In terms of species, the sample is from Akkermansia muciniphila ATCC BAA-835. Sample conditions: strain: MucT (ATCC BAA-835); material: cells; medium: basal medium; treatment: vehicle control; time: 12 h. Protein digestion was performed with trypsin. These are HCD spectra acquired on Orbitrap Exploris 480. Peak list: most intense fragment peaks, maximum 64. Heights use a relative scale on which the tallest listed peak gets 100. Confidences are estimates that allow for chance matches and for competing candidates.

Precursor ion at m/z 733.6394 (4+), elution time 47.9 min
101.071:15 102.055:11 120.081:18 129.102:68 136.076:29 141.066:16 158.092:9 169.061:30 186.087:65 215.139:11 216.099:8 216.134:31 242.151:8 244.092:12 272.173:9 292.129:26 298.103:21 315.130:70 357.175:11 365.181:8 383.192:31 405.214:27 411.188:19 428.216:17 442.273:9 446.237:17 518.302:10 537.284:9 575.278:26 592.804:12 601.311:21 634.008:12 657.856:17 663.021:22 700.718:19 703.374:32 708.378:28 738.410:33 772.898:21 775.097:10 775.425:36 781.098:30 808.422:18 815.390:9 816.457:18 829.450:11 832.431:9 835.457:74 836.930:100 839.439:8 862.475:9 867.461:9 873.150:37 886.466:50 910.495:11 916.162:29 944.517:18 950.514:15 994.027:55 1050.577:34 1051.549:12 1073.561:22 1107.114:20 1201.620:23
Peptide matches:
  ANELYQLISKVGAETIQEQIKESSPR | 0.50
  ANELYQLISKVGAETIQEQLKESSPR | 0.50
These differ only by I and L, which have the same mass.
Precursor neutral mass: 2930.528 Da
Identified fragments, taking the likeliest candidate:
mz,ion
101.071,Q immonium
102.055,E immonium
136.076,Y immonium
158.092,a2+
169.061,b2-NH3+
186.087,b2+
215.139,TI internal
216.099,NE-CO internal
216.134,SK internal
242.151,QL internal
244.092,NE internal
272.173,y2+
292.129,YQ internal
298.103,b3-NH3+
315.130,b3+
357.175,NEL internal
405.214,LYQ internal
411.188,b4-NH3+
428.216,b4+
446.237,y4+
518.302,LYQL internal
537.284,y9++
575.278,y5+
592.804,y10-NH3++
601.311,y10++
634.008,y17+++
657.856,y11++
663.021,y18+++
700.718,y19+++
703.374,y6+
708.378,y12++
738.410,y20+++
772.898,y13++
781.098,y21+++
808.422,y14++
815.390,b7-NH3+
816.457,y7+
829.450,b22+++
832.431,b7+
835.457,y22+++
836.930,y15++
873.150,y23+++
886.466,y16++
916.162,y24+++
944.517,y8+
950.514,y17++
994.027,y18++
1050.577,y19++
1073.561,y9+
1107.114,y20++
1201.620,y10+